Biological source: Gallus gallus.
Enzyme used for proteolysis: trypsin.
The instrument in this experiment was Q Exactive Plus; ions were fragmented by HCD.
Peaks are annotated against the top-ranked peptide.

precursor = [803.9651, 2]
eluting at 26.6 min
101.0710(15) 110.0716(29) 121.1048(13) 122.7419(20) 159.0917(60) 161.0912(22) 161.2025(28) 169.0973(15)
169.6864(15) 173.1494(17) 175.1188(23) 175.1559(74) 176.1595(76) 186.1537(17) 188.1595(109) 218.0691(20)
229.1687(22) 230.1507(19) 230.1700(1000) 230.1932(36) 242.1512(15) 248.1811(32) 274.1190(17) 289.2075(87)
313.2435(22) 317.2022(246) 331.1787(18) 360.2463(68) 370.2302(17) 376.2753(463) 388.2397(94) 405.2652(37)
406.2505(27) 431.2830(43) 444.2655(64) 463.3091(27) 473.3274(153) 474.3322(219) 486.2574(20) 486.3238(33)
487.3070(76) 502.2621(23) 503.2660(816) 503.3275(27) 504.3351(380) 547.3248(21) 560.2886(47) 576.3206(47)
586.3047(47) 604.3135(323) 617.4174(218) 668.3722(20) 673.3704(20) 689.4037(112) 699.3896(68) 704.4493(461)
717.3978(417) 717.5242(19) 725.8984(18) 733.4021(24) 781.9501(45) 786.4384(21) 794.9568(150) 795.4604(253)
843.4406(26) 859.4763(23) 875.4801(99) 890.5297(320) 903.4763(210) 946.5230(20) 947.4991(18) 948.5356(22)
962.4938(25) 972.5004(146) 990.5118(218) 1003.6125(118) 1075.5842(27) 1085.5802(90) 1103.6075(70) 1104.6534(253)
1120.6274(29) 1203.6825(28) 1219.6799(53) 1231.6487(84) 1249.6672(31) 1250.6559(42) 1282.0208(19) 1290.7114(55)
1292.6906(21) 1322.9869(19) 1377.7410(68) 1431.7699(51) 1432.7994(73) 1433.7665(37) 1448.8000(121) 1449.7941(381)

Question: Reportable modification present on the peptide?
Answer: Yes, a TMT 6/10/11-plex tag on the N-terminus and a TMT 6/10/11-plex tag on K10.

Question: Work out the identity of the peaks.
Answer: Imm-Q 101.0710 | Imm-W 159.0917 | cleaved tag 230.1700 | internal-IQ 242.1512 | internal-WS 274.1190 | a1 289.2075 | b1 317.2022 | a2 360.2463 | b2-H2O 370.2302 | y1 376.2753 | b2 388.2397 | y2-H2O 486.3238 | y2-NH3 487.3070 | b3 503.2660 | y2 504.3351 | a4 576.3206 | b4-H2O 586.3047 | b4 604.3135 | y3 617.4174 | a5 689.4037 | b5-H2O 699.3896 | y4 704.4493 | b5 717.3978 | parent-H2O++ 794.9568 | parent-H2O++ isotope 795.4604 | a6 875.4801 | y5 890.5297 | b6 903.4763 | b7-H2O 972.5004 | b7 990.5118 | y6 1003.6125 | b8-H2O 1085.5802 | y7 1104.6534 | y8 1219.6799 | b9 1231.6487

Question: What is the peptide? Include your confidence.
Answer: [TMT6plex]-SADTLWSIQK[TMT6plex] (almost certain, 99%)

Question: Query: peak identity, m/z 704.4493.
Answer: m/z 704.4493 corresponds to y4, i.e. the last 4 residues (SIQK), charge 1+.